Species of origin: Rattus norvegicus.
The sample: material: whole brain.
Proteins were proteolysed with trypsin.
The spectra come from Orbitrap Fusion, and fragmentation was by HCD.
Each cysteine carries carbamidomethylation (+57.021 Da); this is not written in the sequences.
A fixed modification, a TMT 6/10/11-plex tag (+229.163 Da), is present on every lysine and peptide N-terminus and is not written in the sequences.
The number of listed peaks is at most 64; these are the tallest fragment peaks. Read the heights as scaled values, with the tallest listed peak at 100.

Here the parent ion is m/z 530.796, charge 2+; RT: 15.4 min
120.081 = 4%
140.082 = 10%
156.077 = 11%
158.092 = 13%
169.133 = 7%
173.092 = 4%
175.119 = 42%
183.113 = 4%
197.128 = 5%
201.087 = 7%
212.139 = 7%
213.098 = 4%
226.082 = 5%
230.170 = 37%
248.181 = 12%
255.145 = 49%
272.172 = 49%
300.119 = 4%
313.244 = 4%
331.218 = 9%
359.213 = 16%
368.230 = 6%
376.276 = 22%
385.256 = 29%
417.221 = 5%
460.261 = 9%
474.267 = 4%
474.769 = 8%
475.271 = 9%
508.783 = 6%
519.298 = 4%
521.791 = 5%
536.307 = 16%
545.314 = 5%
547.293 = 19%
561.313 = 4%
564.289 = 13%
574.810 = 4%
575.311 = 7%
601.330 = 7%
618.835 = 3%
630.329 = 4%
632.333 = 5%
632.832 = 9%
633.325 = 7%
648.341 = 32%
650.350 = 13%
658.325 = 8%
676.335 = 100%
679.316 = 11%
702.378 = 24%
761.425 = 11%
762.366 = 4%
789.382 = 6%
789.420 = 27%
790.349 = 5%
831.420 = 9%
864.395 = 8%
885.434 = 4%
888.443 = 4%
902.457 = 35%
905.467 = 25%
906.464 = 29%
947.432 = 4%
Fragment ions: {"175.119": "y1", "272.172": "y2", "385.256": "y3", "601.330": "y5", "702.378": "y6", "359.213": "b1", "460.261": "b2", "547.293": "b3", "676.335": "b4", "789.420": "b5", "158.092": "y1-NH3", "255.145": "y2-NH3", "368.230": "y3-NH3", "658.325": "b4-H2O", "331.218": "a1", "519.298": "a3", "648.341": "a4", "761.425": "a5", "521.791": "parent-H2O^2", "230.170": "tag ion"}
Likeliest peptide: ETSELPR
ID confidence: 99%
Formula: C42[13C]4H78N11[15N]O16 | Share of listed intensity explained: 57% | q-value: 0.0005 | Source protein: Chloride channel CLIC-like protein 1 (Clcc1, Q9WU61) | Position in protein: 473-479 | Taxon: Rattus norvegicus | Observed mass: 1059.577 Da